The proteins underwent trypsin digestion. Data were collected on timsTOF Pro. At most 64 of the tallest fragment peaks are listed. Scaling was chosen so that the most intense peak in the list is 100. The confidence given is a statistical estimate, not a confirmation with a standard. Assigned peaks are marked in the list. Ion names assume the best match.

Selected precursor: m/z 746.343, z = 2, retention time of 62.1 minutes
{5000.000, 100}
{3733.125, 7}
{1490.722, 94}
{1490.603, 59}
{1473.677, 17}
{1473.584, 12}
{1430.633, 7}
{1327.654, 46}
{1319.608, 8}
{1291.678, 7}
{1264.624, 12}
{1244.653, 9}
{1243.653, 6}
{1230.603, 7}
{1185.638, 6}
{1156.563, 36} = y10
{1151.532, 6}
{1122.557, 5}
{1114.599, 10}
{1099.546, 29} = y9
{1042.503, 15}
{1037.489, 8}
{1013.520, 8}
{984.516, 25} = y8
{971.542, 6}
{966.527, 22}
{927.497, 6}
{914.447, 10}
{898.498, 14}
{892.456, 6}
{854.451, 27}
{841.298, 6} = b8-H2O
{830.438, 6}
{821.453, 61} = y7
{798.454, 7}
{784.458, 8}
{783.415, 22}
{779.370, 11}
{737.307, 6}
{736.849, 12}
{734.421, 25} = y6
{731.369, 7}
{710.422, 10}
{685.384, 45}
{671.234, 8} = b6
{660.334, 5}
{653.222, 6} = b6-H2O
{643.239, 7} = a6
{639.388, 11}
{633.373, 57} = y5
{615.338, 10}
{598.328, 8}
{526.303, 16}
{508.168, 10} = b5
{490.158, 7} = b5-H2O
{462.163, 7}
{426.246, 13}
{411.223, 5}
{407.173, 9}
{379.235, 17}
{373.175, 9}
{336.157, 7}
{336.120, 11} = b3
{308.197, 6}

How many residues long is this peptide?
13 residues.

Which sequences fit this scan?
DGYGDYSTPLFTR (confidence 0.99)

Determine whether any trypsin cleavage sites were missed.
Missed sites: 0.

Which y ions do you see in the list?
y5, y6, y7, y8, y9 and y10.

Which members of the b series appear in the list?
b3, b5 and b6.